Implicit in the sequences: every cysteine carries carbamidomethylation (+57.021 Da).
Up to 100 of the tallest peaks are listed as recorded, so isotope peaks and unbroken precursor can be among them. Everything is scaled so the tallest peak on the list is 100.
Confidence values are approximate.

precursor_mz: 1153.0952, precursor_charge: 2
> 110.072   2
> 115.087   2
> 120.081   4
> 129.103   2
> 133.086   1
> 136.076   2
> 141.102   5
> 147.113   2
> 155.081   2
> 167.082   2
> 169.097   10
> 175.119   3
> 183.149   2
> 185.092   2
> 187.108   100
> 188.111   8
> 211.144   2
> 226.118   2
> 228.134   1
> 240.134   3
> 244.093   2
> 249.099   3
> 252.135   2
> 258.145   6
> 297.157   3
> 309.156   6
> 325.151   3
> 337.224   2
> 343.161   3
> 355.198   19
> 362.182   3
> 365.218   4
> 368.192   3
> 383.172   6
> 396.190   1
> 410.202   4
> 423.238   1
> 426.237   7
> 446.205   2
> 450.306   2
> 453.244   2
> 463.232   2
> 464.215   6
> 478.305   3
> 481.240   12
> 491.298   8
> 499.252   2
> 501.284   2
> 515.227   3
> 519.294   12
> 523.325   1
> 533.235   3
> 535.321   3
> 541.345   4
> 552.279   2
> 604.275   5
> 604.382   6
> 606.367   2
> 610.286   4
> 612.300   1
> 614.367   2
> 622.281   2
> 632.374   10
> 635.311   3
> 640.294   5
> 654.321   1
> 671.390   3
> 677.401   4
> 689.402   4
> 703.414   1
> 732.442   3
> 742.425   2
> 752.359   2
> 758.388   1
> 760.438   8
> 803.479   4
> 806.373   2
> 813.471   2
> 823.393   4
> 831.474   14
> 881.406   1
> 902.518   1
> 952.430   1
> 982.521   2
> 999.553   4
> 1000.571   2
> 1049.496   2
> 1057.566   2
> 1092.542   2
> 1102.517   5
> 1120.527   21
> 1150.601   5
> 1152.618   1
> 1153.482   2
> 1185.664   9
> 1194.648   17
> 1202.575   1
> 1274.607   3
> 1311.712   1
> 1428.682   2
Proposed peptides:
#1 EPAPSSAPSGPAAPGPGPLLGAAPAPA - probable
Precursor mass error: +0.4 ppm; Matched intensity: 55%; Bond coverage: 10 of 26; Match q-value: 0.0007; Order not shown by the fragments: E1-A7, P8-G10, P11-A12, P14-G15, P16-G17, P18-A22, P26-A27
Fragment matches: 169.10 is y2-H2O | 187.11 is y2 | 188.11 is y2 M+1 | 226.12 is int. GPA | 240.13 is y3-H2O | 252.14 is int. PGP | 258.15 is y3 | 297.16 is int. GPAA | 309.16 is int. PGPG | 343.16 is int. APSS | 355.20 is y4 | 365.22 is int. PGPL | 410.20 is int. PSGPA | 426.24 is y5 | 464.22 is b5-H2O | 478.31 is int. PGPLL | 481.24 is int. PSGPAA | 519.29 is int. PGPGPL | 523.33 is int. PLLGAA | 535.32 is int. PGPLLG | 612.30 is a7 | 622.28 is b7-H2O | 640.29 is b7 | 806.37 is b9-H2O | 881.41 is b10 | 1049.50 is b12 | 1102.52 is b13-H2O | 1120.53 is b13 | 1185.66 is y14 | 1274.61 is b15 | 1428.68 is b17

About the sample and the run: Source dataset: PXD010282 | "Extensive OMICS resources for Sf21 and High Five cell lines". The study's record names Spodoptera frugiperda and Trichoplusia ni. Sample conditions: strain: Sf21; material: cells; extract: tryptic peptides, high pH reversed-phase prefractionated; method: MaxQuant Andromeda peak list, HCD FTMS. Protein digestion was performed with trypsin. Multiply charged fragments may be listed at their singly charged m/z, since the data were charge-deconvoluted.